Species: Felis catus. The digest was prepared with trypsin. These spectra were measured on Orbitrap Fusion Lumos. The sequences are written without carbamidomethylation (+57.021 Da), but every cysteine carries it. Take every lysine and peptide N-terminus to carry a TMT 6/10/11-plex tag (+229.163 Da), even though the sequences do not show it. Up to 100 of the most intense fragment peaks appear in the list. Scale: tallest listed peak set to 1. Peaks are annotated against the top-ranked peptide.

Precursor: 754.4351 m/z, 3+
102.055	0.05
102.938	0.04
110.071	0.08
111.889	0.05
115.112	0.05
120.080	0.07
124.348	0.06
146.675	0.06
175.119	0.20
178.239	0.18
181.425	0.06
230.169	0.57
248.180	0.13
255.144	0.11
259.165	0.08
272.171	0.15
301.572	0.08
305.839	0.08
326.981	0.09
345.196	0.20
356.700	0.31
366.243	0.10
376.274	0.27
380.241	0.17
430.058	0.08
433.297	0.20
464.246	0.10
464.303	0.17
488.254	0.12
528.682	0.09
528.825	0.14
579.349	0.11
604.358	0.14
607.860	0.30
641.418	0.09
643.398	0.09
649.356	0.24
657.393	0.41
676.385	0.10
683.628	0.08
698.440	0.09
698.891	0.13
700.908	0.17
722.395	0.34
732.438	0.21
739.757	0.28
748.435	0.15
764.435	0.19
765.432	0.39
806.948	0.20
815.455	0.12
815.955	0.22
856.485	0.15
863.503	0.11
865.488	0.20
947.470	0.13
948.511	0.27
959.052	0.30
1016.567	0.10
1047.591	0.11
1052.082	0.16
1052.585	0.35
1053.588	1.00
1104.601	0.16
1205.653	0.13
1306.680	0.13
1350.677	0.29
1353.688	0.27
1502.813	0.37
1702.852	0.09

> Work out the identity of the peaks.
intact tag (230.169) | b9++ (657.393) | b11++ (765.432) | y14+ (1502.813) | y16++ (959.052) | b8++ (607.860) | y8+ (948.511) | b12++ (815.955) | y6+ (732.438) | b13++ (865.488) | b1+ (345.196) | b12-H2O++ (806.948) | y1+ (175.119) | b10++ (700.908) | b3++ (380.241) | y10+ (1104.601) | parent-H2O+++ (748.435) | y2+ (272.171) | b13-H2O++ (856.485) | b6++ (528.825) | y11+ (1205.653) | b7++ (579.349) | y2-NH3+ (255.144) | F immonium (120.080) | E immonium (102.055)

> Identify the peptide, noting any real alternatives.
1. N[Deamidated]GKPVTTGVSETVFLPR: 0.99

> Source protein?
Ig-like domain-containing protein (HLA-DRA, A0ABI7Z7U1), residues 149 to 165; the same sequence is also encoded elsewhere (other genes: 2).

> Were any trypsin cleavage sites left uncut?
None were missed.